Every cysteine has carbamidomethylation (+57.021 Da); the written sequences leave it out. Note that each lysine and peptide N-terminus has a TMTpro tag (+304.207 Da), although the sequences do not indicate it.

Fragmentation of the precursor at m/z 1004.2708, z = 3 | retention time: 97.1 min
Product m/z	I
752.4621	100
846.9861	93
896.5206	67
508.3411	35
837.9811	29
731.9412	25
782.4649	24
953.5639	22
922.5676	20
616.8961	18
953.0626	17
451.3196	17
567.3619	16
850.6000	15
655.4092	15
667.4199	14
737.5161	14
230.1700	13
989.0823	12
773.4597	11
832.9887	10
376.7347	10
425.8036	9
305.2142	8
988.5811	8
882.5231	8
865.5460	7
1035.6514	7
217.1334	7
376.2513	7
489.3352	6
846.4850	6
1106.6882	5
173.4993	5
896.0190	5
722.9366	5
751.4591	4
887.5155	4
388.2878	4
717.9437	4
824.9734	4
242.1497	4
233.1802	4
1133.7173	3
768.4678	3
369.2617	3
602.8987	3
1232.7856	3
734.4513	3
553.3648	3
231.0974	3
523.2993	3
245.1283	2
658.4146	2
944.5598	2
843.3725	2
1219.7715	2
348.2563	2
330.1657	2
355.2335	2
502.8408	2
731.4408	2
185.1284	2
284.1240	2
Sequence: KLPGEVTETEVIALGLPFGK
Probability correct: 99%
Calculated mass: 3009.7936 Da | Intensity explained: 87% | Cleavages seen: 18 of 19 | Protein's organism: Rattus norvegicus | Observed mass: 3009.791 Da | Residues the ladder does not order: P3-G4
What each peak is:
451.3196 y1
508.3411 y2
655.4092 y3
752.4621 y4
376.7347 y4²⁺
865.5460 y5
922.5676 y6
1035.6514 y7
1106.6882 y8
1219.7715 y9
737.5161 b1
369.2617 b1²⁺
850.6000 b2
425.8036 b2²⁺
502.8408 b4²⁺
1133.7173 b5
567.3619 b5²⁺
1232.7856 b6
616.8961 b6²⁺
667.4199 b7²⁺
731.9412 b8²⁺
782.4649 b9²⁺
846.9861 b10²⁺
896.5206 b11²⁺
953.0626 b12²⁺
988.5811 b13²⁺
734.4513 y4-H2O
658.4146 b7-H2O²⁺
722.9366 b8-H2O²⁺
773.4597 b9-H2O²⁺
837.9811 b10-H2O²⁺
887.5155 b11-H2O²⁺
185.1284 int. IA
217.1334 int. PF-CO
231.0974 int. TE
242.1497 int. ALG
245.1283 int. PF
284.1240 int. PGE
330.1657 int. EVT
355.2335 int. IALG
305.2142 tag ion
953.5639 b12²⁺ M+1
989.0823 b13²⁺ M+1

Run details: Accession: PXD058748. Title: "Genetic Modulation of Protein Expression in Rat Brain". The sample derives from Rattus norvegicus. Brain proteomes of two parental rat strains and 29 HXB/BXH recombinant inbred strains were profiled by TMT-based proteomics to map genetic regulation of protein expression. Runs are fractions of pooled TMT-labelled samples, so individual strains are mixed within each run. Recorded for this sample: material: whole brain. Protein digestion was performed with trypsin. Mass spectrometer: Orbitrap Fusion. Fragmentation method: HCD.